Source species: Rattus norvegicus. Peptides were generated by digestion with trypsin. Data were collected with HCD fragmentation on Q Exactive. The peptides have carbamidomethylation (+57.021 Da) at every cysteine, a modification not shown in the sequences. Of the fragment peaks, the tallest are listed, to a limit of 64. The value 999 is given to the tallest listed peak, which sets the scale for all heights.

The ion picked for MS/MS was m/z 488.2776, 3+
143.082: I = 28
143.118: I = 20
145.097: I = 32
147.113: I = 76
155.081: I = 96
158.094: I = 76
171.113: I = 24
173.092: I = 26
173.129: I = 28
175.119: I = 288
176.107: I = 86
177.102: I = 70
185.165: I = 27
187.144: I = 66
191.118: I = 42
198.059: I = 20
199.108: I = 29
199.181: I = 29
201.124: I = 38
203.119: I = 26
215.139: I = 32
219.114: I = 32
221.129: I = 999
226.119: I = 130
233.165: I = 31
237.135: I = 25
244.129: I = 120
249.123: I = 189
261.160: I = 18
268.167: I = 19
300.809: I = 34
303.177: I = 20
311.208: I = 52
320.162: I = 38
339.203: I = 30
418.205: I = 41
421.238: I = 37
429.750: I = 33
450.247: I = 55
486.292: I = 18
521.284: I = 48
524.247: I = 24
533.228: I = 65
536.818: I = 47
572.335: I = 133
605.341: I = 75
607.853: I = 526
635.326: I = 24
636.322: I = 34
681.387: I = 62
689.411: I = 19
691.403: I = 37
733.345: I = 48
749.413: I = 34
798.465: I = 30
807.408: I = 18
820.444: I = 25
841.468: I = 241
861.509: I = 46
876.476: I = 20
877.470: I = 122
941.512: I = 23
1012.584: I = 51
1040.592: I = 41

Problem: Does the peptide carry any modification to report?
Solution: No, none.

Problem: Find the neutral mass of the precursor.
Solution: First m/z − 1.00728, then × 3: 1461.811 Da.

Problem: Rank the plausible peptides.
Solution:
- TFAATIPRPFSVR | 0.99

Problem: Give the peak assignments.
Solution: 175.119 is y1 +R | 303.177 is y5^2 | 486.292 is y8^2 +IPR | 536.818 is y9^2 +T | 572.335 is y10^2 +A | 607.853 is y11^2 +A | 681.387 is y12^2 +F | 249.123 is b2 +TF | 320.162 is b3 +A | 429.750 is b8^2 | 158.094 is y1-NH3 | 841.468 is b8-NH3 | 421.238 is b8-NH3^2 | 221.129 is a2 | 143.082 is internal AA | 145.097 is internal AT-CO | 155.081 is internal AT-H2O | 173.092 is internal AT | 187.144 is internal TI-CO | 191.118 is internal FA-CO | 215.139 is internal TI | 219.114 is internal FA | 226.119 is internal AAT-H2O | 244.129 is internal AAT

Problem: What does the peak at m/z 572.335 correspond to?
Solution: Peak at m/z 572.335, assigned y10^2: the last 10 residues (ATIPRPFSVR), charge 2+.